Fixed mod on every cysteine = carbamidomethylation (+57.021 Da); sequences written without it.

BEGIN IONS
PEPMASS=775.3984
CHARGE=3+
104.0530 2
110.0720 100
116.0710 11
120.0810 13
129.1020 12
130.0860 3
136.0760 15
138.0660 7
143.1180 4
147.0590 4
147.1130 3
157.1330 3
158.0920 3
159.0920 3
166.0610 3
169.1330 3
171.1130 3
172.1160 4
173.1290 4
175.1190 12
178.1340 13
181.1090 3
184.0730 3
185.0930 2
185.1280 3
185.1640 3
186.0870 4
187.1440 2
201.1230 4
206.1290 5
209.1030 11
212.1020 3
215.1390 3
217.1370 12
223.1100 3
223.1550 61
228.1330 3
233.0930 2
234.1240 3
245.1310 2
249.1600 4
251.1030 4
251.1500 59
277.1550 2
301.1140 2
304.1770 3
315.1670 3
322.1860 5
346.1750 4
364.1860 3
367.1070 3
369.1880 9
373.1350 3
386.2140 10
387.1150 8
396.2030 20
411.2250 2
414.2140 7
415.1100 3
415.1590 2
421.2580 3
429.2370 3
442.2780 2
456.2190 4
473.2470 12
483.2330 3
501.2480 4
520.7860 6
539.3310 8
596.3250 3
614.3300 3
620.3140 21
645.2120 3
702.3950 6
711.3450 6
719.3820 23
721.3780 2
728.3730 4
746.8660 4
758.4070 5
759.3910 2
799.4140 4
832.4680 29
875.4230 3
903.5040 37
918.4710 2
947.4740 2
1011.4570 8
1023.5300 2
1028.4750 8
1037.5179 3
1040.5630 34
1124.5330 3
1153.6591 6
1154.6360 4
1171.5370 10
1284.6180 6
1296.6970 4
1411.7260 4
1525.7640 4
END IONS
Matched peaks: 110.0720 = immonium H; 120.0810 = immonium F; 136.0760 = immonium Y; 157.1330 = int(AL-CO); 158.0920 = y1-NH3+; 173.1290 = int(SL-CO); 175.1190 = y1+; 181.1090 = int(HA-CO); 185.0930 = int(SP); 185.1280 = int(AL); 186.0870 = int(NA); 201.1230 = int(SL); 209.1030 = int(HA); 212.1020 = int(PN); 223.1550 = a2+; 228.1330 = int(LN); 233.0930 = int(YS-H2O); 249.1600 = int(LY-CO); 251.1030 = int(YS); 251.1500 = b2+; 277.1550 = int(LY); 301.1140 = int(AND); 315.1670 = int(SLN); 322.1860 = int(IHA); 346.1750 = int(LYS-H2O); 364.1860 = int(LYS); 369.1880 = y3-NH3+; 373.1350 = int(NDE(me)); 386.2140 = y3+; 396.2030 = b3-H2O+; 414.2140 = b3+; 415.1590 = int(NAND); 421.2580 = int(HALV); 456.2190 = y4-NH3+; 473.2470 = y4+; 483.2330 = b4-H2O+; 501.2480 = b4+; 520.7860 = y9++; 596.3250 = b5-H2O+; 614.3300 = b5+; 620.3140 = y5+; 711.3450 = b12++; 719.3820 = y6+; 728.3730 = b6+; 746.8660 = b13++; 799.4140 = b7+; 832.4680 = y7+; 903.5040 = y8+; 947.4740 = y17-NH3++; 1011.4570 = b9-NH3+; 1023.5300 = y9-NH3+; 1028.4750 = b9+; 1037.5179 = y18++; 1040.5630 = y9+; 1153.6591 = y10+; 1171.5370 = b10+; 1284.6180 = b11+; 1296.6970 = y11+; 1411.7260 = y12+; 1525.7640 = y13+
Plausible peptides:
- HLYSLNANDE(me)IHALVFSPNR (very likely, 90%)
Mods: methylation on E10; Elemental formula: C104H158N30O31; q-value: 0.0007; From protein: Small ribosomal subunit protein RACK1 (cpc-2, Q01369); Location: 226-245; Observed mass: 2323.173 Da

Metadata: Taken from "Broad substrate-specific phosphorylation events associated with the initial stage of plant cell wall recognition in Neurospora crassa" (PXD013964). The sample was taken from Neurospora crassa. Experimental condition: strain: FGSC 2489; genotype: wild type; medium: Vogel's salts, pre-grown on 2% sucrose; treatment: glucomannodextrins; dose: 2 mM; time: 2 minute. Proteolysis: trypsin. Instrument: Q Exactive.